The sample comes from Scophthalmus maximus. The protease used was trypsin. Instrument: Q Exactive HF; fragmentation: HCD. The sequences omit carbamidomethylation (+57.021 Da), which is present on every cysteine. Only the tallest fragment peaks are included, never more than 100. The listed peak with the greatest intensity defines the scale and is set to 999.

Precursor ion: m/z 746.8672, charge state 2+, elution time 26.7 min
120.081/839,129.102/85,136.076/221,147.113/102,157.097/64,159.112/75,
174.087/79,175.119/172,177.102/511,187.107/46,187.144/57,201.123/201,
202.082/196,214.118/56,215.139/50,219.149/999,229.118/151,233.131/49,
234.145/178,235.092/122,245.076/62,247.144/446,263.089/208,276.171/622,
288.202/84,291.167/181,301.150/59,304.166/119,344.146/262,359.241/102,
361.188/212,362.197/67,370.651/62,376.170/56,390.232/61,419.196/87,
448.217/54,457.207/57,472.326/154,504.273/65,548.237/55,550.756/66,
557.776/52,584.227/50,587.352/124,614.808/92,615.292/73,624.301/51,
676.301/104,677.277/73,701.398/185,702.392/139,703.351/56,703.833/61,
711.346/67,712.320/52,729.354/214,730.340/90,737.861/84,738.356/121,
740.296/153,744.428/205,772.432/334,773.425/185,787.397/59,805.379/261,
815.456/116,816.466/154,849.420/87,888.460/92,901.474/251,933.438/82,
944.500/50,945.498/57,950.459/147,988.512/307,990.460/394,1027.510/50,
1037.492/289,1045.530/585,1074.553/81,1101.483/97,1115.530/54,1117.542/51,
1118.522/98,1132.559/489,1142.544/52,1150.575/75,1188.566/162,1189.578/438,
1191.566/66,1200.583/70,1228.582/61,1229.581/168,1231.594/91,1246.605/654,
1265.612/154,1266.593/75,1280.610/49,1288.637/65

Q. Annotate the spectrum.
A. 219.15 is a2 | 120.08 is immonium F | 1246.61 is y12 | 1045.53 is y10 | 1132.56 is y11 | 247.14 is b2 | 772.43 is y7 | 988.51 is y9 | 901.47 is y8 | 361.19 is b3 | 201.12 is DL-CO internal | 202.08 is NS internal | 701.40 is y6 | 175.12 is y1 | 1229.58 is y12-NH3 | 472.33 is y4 | 229.12 is DL internal | 587.35 is y5 | 738.36 is precursor-NH3++ | 359.24 is y3 | 737.86 is precursor-H2O++ | 288.20 is y2 | 174.09 is NS-CO internal | 615.29 is y12-NH3++ | 1228.58 is y12-H2O | 301.15 is VNS internal | 214.12 is VN internal | 448.22 is b4 | 1115.53 is y11-NH3 | 557.78 is y11-H2O++ | 1027.51 is y10-H2O

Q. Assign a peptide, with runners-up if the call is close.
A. FVNSGSEANDLALR - highly likely, 90%